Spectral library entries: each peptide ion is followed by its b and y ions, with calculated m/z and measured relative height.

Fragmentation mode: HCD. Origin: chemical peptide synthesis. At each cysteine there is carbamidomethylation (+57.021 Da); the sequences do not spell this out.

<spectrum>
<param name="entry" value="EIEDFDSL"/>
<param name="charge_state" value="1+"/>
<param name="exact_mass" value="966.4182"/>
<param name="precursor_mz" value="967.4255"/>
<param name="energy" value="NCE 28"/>
<mz>487.203 243.134 749.299 634.272 372.177 219.134 836.331 334.161 725.299 481.229 596.256</mz>
<intensity>100.00 72.95 44.60 41.89 35.13 24.33 22.97 18.92 16.21 14.87 14.87</intensity>
<assignment>"b4" "b2" "b6" "b5" "b3" "y2" "b7" "y3" "y6" "y4" "y5"</assignment>
</spectrum>

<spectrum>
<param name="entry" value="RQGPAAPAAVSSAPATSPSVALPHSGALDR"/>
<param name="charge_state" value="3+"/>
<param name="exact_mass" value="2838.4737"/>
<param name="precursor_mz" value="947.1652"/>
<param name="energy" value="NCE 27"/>
<mz>852.432 1164.612 838.442 1319.707 1165.609 460.259 660.357 426.720 1036.553 1675.876 410.725 820.442 581.315 919.511 1520.782 965.516 1406.739 503.775 703.873 937.990 618.321 1093.575 1507.786 175.119 531.289 582.810 717.378 754.397 873.960 1006.543 1222.654 1332.702 1433.750 375.206 483.262 518.780 631.336 749.405 755.379 760.894 902.471 994.532 1135.622 1578.823 378.193 403.230 666.855 852.937 1333.188 1988.056</mz>
<intensity>100.00 84.23 63.13 63.13 44.73 39.48 34.20 26.32 26.32 26.32 23.68 23.68 18.42 18.42 18.42 15.78 15.78 13.16 13.16 13.16 10.53 10.53 10.53 7.89 7.89 7.89 7.89 7.89 7.89 7.89 7.89 7.89 7.89 5.26 5.26 5.26 5.26 5.26 5.26 5.26 5.26 5.26 5.26 5.26 2.63 2.63 2.63 2.63 2.63 2.63</intensity>
<assignment>"y8" "b13" "y17++" "y13" "y25++" "b10++" "y13++" "y8++" "y10" "y17" "b9++" "b9" "b6" "b10" "b17" "y9" "y14" "b11++" "y14++" "b21++" "y6" "b12" "y15" "y1" "y5" "b13++" "b16++" "y15++" "y18++" "b11" "y12" "b15" "b16" "b8++" "y9++" "y10++" "b14++" "b8" "y7" "b17++" "b20++" "b22++" "y11" "y16" "y7++" "y3" "b15++" "b19++" "b29++" "b22"</assignment>
</spectrum>

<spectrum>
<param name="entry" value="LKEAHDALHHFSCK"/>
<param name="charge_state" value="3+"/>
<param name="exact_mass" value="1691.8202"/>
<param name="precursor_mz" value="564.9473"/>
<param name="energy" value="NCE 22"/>
<mz>726.328 242.186 661.807 500.245 508.270 626.288 339.655 576.799 678.303 790.375 408.185 541.244 557.759 694.352 371.229 579.325 147.113 394.175 773.865 1015.532 439.740 442.266 464.727 650.333 815.362 878.473 307.143 765.389</mz>
<intensity>100.00 20.00 17.00 14.00 13.00 13.00 9.00 9.00 9.00 9.00 7.00 7.00 6.00 6.00 5.00 4.00 3.00 3.00 3.00 3.00 2.00 2.00 2.00 2.00 2.00 2.00 1.00 1.00</intensity>
<assignment>"y12++" "b2" "y11++" "y8++" "b9++" "y10++" "y5++" "b10++" "y5" "y13++" "y6++" "y4" "y9++" "b6" "b3" "b5" "y1" "y3" "b13++" "b9" "b8++" "b4" "y7++" "b11++" "y6" "b8" "y2" "b7"</assignment>
</spectrum>

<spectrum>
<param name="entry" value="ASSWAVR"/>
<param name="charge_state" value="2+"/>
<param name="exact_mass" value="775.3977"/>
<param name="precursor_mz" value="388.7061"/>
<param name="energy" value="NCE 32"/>
<mz>618.336 345.224 175.119 531.304 705.368 159.076 274.187 266.156 432.188</mz>
<intensity>100.00 98.00 89.01 72.02 34.01 22.00 21.00 3.00 3.00</intensity>
<assignment>"y5" "y3" "y1" "y4" "y6" "b2" "y2" "y4++" "b4"</assignment>
</spectrum>

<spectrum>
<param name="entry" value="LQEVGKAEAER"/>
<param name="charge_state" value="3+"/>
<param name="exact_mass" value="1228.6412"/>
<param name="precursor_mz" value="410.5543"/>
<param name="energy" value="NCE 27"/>
<mz>494.757 575.278 380.701 760.395 430.235 558.786 242.150 504.241 375.199 175.119 352.190 859.463 703.373 304.162 371.193 288.143</mz>
<intensity>100.00 78.32 54.98 51.66 50.00 41.67 39.99 30.00 21.67 18.33 13.33 10.00 8.33 6.67 6.67 3.33</intensity>
<assignment>"y9++" "y5" "y7++" "y7" "y8++" "y10++" "b2" "y4" "y3" "y1" "y6++" "y8" "y6" "y2" "b3" "y5++"</assignment>
</spectrum>

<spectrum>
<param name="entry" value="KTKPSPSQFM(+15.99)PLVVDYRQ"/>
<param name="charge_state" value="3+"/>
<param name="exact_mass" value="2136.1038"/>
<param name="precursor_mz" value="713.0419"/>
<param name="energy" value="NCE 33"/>
<mz>466.241 989.541 779.405 680.336 230.150 581.268 495.274 574.792 501.274 892.489 358.245 854.473 1001.541 147.076 427.740 1148.577 542.330 679.860 303.178 568.792 623.318 726.414 836.442 363.711 446.748 455.298 639.382 1136.577 729.395 798.398</mz>
<intensity>100.00 74.02 45.00 38.99 16.00 16.00 13.00 13.00 12.00 11.00 9.00 9.00 7.00 6.00 5.00 5.00 4.00 4.00 3.00 3.00 3.00 3.00 3.00 2.00 2.00 2.00 2.00 2.00 1.00 1.00</intensity>
<assignment>"y3" "y8" "y6" "y5" "b2" "y4" "y8++" "b10++" "b9++" "y7" "b3" "b8" "b9" "y1" "b8++" "b10" "b5" "b12++" "y2" "y9++" "b11++" "b7" "b15++" "b7++" "y7++" "b4" "b6" "y9" "b13++" "y13++"</assignment>
</spectrum>

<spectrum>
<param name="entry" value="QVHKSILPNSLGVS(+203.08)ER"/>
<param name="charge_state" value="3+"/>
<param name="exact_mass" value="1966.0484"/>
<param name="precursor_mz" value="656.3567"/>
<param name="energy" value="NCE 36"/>
<mz>750.363 365.193 175.119 863.447 950.479 1161.575 806.488 1064.522 594.273 493.288 228.134 693.341 693.404 304.162</mz>
<intensity>100.00 56.98 38.99 30.00 28.00 22.00 21.00 15.00 13.00 10.00 7.00 7.00 7.00 2.00</intensity>
<assignment>"y5" "b3" "y1" "y6" "y7" "y9" "b7" "y8" "y3" "b4" "b2" "y4" "b6" "y2"</assignment>
</spectrum>

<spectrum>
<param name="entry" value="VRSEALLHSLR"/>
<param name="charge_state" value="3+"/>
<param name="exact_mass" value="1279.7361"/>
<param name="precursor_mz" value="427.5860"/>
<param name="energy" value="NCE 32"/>
<mz>512.294 375.235 656.373 543.289 256.651 769.457 175.119 625.378 472.251 513.291 313.193 288.203 256.177 272.148 453.761 236.629 343.209 369.735 738.462 328.690 405.253</mz>
<intensity>100.00 83.98 81.01 75.00 68.02 37.99 30.00 25.00 24.00 22.00 10.00 9.00 3.00 3.00 3.00 2.00 2.00 2.00 2.00 1.00 1.00</intensity>
<assignment>"y4" "y3" "b6" "b5" "y4++" "b7" "y1" "y5" "b4" "y9++" "y5++" "y2" "b2" "b5++" "b8++" "b4++" "b3" "y6++" "y6" "b6++" "y7++"</assignment>
</spectrum>